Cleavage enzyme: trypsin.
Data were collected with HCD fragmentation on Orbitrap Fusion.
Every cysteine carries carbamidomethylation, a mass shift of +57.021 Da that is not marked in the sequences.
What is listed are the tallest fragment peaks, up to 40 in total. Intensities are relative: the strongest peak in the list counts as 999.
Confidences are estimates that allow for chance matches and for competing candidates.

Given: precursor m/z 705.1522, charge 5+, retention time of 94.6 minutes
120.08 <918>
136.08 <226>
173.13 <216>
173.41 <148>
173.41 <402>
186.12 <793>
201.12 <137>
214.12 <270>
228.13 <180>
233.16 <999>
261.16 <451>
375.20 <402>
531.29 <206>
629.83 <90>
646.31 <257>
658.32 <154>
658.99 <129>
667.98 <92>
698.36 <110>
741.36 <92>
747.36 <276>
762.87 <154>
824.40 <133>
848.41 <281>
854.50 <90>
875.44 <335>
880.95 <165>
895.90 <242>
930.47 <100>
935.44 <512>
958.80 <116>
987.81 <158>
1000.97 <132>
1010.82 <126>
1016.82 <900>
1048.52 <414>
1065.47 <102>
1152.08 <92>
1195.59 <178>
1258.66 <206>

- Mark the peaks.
  y4 at 531.29, y5 at 646.31, y6 at 747.36, y7 at 848.41, y8 at 935.44, y9 at 1048.52, y11 at 1258.66, y11^2 at 629.83, y12^2 at 698.36, y14^2 at 824.40, y15^2 at 880.95, y16^2 at 930.47, y21^2 at 1152.08, y22^2 at 1195.59, y24^3 at 875.44, y26^3 at 958.80, y27^3 at 987.81, y28^3 at 1016.82, b2 at 261.16, b3 at 375.20, a2 at 233.16, int. IS-CO at 173.13, int. NV-CO at 186.12, int. IS at 201.12, int. NV at 214.12, int. LN at 228.13, imm F at 120.08, imm Y at 136.08

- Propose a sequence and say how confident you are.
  {"FLNVSSSYPHSGGSELVLHDHPIISTTDNLER": "99%"}

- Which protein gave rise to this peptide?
  T-box brain protein 1 (TBR1, Q16650), residues 17 to 48.

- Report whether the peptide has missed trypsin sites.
  None present.